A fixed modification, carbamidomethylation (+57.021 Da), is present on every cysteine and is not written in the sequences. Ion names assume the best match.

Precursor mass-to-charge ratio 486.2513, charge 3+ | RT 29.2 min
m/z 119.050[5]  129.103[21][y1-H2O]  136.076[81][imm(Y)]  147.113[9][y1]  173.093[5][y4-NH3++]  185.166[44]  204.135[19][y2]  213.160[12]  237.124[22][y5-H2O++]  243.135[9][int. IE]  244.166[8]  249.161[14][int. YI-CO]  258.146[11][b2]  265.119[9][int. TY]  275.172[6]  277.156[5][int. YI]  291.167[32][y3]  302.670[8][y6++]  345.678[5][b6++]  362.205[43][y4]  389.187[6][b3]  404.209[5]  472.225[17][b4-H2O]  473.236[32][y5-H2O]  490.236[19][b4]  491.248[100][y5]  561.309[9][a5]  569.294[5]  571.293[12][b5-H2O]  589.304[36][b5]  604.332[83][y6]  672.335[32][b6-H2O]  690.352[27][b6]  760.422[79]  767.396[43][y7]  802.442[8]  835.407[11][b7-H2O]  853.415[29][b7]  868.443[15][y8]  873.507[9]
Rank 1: KEMTVTYIEASGK (prob. 99%)
Modified residues: none
Elemental formula: C63H105N15O22S
Theoretical neutral mass: 1455.7279 Da
Share of listed intensity explained: 81%
Protein match: Tartrate-resistant acid phosphatase type 5 (ACP5, P13686)
Protein positions: 300-312
Order not fixed by the main ion series: K1-E2

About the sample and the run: Sample from Homo sapiens. The technique used to fragment the peptides was HCD.